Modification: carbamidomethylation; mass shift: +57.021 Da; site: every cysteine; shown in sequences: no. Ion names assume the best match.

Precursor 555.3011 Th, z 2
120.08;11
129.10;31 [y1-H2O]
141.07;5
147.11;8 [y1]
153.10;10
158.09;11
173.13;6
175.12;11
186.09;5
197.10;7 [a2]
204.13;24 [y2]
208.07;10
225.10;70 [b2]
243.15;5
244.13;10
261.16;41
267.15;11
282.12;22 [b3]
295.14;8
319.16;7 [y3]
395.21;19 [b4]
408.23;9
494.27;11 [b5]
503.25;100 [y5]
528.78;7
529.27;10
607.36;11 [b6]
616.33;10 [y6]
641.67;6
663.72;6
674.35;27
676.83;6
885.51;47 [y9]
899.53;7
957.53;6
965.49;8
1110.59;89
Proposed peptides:
#1 SHGLVLPSDGK (prob. 0.99)
PTMs: none
Mass error: -0.0 ppm
Bond coverage: 8 of 10
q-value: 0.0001
Protein match: aldehyde dehydrogenase (NAD(+)) (LOC113503573, A0A7E5WMP6)
Protein positions: 150-160
Taxon: Trichoplusia ni

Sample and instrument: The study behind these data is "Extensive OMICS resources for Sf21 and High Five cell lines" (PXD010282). Organisms in this study: Spodoptera frugiperda and Trichoplusia ni. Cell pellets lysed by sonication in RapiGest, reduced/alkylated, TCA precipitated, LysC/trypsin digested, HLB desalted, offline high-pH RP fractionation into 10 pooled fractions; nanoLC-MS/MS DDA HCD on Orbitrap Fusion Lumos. Sample conditions: strain: High Five; material: cells; extract: tryptic peptides, high pH reversed-phase prefractionated; method: MaxQuant Andromeda peak list, HCD FTMS. Proteolytic enzyme: trypsin. Fragment peaks have been charge-reduced to 1+ wherever their charge could be determined.